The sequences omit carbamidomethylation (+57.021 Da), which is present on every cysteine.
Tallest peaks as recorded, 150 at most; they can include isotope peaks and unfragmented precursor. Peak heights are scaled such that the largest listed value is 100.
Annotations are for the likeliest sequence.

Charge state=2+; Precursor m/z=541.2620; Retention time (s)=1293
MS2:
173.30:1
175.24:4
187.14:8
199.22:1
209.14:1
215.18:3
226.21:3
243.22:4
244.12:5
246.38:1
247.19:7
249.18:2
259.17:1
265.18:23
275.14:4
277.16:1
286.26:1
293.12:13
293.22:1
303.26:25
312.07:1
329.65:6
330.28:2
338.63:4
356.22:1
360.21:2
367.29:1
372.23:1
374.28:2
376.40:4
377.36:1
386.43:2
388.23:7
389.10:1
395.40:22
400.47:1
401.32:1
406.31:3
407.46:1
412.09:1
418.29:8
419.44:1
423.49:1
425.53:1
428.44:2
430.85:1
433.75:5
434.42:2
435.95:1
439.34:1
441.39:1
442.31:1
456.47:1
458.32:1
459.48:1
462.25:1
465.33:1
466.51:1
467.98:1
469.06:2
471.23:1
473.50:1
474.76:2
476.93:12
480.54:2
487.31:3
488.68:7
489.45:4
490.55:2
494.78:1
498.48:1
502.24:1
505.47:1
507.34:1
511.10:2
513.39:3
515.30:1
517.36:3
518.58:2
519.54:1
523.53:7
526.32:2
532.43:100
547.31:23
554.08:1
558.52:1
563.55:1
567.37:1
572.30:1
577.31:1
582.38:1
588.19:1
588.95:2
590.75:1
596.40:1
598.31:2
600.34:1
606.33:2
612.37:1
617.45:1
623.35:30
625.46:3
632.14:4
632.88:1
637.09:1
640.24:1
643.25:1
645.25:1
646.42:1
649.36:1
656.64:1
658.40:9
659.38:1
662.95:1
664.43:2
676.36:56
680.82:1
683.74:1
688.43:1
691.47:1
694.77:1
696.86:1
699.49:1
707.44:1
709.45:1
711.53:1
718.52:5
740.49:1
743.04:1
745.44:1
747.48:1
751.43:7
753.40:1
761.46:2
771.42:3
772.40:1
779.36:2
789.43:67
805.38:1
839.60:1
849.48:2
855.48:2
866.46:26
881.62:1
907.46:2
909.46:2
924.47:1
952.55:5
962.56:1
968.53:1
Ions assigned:
ion	m/z
y1 +R	175.24
y2 +K	303.26
y3 +D	418.29
y4 +E	547.31
y5 +E	676.36
y6 +L	789.43
y6++	395.40
y7 +Y	952.55
y7++	476.93
b2 +EY	293.12
b3 +L	406.31
b6 +EED	779.36
y5-H2O	658.40
y6-H2O	771.42
b2-H2O	275.14
b3-H2O	388.23
b4-H2O	517.36
a2	265.18
p-H2O++	532.43
b3-H2O 13C	389.10
b3 13C	407.46
y3 13C	419.44
y5-H2O 13C	659.38
y6-H2O 13C	772.40
Best candidate: EYLEEDKR (99%)
PTMs: none; Elemental formula: C46H72N12O18; Theoretical neutral mass: 1080.5088 Da; Matched intensity: 59%; Bond coverage: 7 of 7

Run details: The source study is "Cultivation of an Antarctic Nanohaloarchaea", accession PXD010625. The sample: run type: fraction series; organism: Candidatus Nanohaloarchaeum antarcticus with Halorubrum lacusprofundi (enrichment co-culture); material: cells (whole cell protein extract); extract: SDS-PAGE gel slice, in-gel trypsin digest; fraction: gel slice below 52 kDa. Proteolysis: trypsin. Spectra from Orbitrap Fusion Lumos. Fragments were measured at unit resolution, so match them within 0.5 m/z.